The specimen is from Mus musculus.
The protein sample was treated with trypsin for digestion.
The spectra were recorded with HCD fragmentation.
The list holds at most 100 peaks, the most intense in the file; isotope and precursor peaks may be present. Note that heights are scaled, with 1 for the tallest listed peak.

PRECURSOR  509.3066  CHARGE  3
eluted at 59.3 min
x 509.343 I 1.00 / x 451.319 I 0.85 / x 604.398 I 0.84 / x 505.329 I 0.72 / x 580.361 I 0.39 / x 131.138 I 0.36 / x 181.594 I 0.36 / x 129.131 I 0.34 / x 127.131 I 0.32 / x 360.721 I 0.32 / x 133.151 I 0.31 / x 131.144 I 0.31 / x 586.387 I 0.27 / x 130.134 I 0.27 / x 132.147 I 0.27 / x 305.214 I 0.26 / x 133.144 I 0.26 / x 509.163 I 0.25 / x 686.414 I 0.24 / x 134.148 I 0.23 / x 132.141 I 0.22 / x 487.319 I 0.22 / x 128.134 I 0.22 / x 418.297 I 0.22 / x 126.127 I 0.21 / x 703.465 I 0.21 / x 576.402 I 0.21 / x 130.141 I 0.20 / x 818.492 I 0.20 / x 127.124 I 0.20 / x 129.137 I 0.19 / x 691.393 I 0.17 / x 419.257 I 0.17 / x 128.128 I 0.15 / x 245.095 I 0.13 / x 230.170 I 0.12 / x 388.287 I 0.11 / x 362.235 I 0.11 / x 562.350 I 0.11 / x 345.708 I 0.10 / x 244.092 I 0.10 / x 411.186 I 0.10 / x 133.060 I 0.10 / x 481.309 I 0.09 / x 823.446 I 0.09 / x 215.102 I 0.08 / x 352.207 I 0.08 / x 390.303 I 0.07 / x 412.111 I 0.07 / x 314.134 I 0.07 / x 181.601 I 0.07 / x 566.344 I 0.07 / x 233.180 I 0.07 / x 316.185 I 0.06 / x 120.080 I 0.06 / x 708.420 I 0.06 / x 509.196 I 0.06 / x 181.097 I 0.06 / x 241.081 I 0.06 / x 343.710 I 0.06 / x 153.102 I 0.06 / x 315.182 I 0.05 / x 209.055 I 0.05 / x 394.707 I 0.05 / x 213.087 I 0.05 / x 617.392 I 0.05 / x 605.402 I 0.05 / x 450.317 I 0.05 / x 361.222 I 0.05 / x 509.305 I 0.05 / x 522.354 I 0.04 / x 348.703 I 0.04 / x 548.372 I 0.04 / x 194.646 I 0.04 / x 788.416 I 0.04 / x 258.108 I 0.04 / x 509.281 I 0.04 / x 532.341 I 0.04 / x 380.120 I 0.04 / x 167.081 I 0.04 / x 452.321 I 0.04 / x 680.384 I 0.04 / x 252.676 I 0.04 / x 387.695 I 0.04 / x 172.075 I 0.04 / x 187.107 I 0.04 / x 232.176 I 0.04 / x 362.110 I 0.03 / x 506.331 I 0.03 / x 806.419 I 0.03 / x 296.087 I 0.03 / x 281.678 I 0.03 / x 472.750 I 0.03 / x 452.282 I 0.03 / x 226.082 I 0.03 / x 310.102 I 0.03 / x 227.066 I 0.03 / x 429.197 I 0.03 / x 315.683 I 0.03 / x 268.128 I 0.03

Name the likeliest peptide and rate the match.
- [TMTpro]-LSVVDQEK[TMTpro], probability 99%

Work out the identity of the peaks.
126.127: tag reporter; 127.124: tag reporter; 127.131: tag reporter; 128.128: tag reporter; 128.134: tag reporter; 129.131: tag reporter; 129.137: tag reporter; 130.134: tag reporter; 130.141: tag reporter; 131.138: tag reporter; 131.144: tag reporter; 132.141: tag reporter; 132.147: tag reporter; 133.144: tag reporter; 133.151: tag reporter; 134.148: tag reporter; 187.107: internal SV; 215.102: internal VD; 244.092: internal DQ; 258.108: internal QE; 281.678: y2-H2O++; 305.214: tag ion; 345.708: y3-H2O++; 390.303: a1; 418.297: b1; 451.319: y1; 452.321: y1 iso1; 487.319: b2-H2O; 505.329: b2; 506.331: b2 iso1; 509.305: parent+++; 562.350: y2-H2O; 576.402: a3; 580.361: y2; 586.387: b3-H2O; 604.398: b3; 605.402: b3 iso1; 691.393: y3-NH3; 703.465: b4; 708.420: y3; 806.419: y4-NH3; 818.492: b5; 823.446: y4